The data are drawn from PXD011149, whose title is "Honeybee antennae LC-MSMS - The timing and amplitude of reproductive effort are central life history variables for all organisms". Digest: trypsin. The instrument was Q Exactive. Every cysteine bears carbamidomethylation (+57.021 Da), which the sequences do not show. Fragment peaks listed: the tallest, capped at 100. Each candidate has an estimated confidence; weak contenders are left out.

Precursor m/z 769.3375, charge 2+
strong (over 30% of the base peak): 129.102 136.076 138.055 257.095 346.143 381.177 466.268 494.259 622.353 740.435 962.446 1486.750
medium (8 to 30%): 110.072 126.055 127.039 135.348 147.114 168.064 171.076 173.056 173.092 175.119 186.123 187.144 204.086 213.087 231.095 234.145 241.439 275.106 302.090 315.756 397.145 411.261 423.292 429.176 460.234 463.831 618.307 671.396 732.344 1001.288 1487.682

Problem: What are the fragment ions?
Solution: y1+ +K (147.114) | y2+ +S (234.145) | y4+ +PE (460.234) | y6+ +TG (618.307) | y7+ +N (732.344) | y9+ +TE (962.446) | b2+ +(+42.01)-TM (275.106) | b3+ +A (346.143) | y1-H2O+ (129.102) | b2-H2O+ (257.095) | b4-H2O+ (429.176)

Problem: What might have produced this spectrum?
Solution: (+42.01)-TMATETENTGPESK 99%

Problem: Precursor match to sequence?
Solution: By calculation the m/z is 769.3380, which means an error of -0.6 ppm.